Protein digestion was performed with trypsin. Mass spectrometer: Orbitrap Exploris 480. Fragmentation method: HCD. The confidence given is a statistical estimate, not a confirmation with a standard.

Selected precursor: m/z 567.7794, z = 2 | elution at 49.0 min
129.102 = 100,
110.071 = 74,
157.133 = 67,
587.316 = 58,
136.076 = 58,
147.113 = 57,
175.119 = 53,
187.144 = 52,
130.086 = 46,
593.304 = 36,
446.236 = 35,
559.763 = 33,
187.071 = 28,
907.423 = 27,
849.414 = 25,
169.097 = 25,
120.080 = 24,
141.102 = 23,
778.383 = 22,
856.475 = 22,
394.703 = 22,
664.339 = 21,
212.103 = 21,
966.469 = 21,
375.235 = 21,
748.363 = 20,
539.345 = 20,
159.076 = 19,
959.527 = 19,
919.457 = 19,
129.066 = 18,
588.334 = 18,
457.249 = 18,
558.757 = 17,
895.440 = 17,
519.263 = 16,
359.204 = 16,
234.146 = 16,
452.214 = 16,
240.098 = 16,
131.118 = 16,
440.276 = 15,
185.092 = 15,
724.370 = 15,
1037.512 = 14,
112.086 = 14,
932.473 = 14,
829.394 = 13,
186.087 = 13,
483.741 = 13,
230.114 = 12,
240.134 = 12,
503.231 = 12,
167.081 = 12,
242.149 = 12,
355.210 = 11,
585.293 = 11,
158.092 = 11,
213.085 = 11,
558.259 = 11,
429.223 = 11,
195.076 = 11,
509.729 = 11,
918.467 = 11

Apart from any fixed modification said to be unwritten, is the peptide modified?
Modifications to report: none.

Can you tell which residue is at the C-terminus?
R = arginine.

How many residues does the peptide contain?
Peptide length = 11 residues.

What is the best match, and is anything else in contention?
PAAGNHPDSLR
Match confidence: probable

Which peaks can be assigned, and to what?
Imm-H at 110.07, Imm-R-NH3 at 112.09, a2 at 141.10, y1-NH3 at 158.09, b2 at 169.10, y1 at 175.12, b3 at 240.13, y3 at 375.24, y9++ at 483.74, y10++ at 519.26, y5 at 587.32, y6 at 724.37, y8 at 895.44, y9 at 966.47, y10 at 1037.51

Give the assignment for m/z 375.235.
The ion at m/z 375.235 is y3, corresponding to the last 3 residues (SLR), charge 1+.